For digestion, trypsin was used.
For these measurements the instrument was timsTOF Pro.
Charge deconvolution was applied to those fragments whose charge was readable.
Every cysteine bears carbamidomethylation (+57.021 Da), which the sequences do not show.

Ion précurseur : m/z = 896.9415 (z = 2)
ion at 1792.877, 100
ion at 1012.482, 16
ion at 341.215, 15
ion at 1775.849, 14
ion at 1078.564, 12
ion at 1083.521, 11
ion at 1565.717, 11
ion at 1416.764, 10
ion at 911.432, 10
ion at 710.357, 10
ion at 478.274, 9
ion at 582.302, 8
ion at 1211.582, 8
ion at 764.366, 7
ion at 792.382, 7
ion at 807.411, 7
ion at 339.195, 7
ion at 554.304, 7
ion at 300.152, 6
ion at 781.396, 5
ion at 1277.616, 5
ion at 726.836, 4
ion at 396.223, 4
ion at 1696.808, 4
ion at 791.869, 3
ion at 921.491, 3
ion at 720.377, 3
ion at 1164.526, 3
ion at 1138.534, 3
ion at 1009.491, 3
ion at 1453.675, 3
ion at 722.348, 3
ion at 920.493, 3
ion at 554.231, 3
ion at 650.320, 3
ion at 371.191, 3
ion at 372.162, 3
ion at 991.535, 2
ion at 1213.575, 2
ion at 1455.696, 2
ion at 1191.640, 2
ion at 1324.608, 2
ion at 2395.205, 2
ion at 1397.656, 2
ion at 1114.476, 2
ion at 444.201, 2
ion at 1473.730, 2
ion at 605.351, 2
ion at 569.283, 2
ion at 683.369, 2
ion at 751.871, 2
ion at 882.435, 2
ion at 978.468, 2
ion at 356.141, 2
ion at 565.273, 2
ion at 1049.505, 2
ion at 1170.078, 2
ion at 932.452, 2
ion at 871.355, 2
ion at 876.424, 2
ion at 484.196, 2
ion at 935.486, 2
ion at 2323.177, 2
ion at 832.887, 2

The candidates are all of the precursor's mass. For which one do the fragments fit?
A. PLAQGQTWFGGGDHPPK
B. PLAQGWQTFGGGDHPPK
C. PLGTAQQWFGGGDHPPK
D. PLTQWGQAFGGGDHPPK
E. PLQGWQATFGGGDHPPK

E, PLQGWQATFGGGDHPPK. b and y ion matches: 8 for A, 10 for B, 8 for C, 8 for D and 16 for E.

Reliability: 99%
Annotated peaks:
ion	m/z
y(3)	341.215
internal QGW	372.162
b(4)	396.223
y(4)	478.274
a(5)	554.304
b(5)-NH3	565.273
b(5)	582.302
y(6)	650.320
b(6)	710.357
b(14)++	726.836
y(8)	764.366
b(7)	781.396
y(15)++	791.869
b(8)	882.435
y(9)	911.432
y(10)	1012.482
y(11)	1083.521
y(12)	1211.582
y(13)	1397.656
y(15)-NH3	1565.717
p	1792.877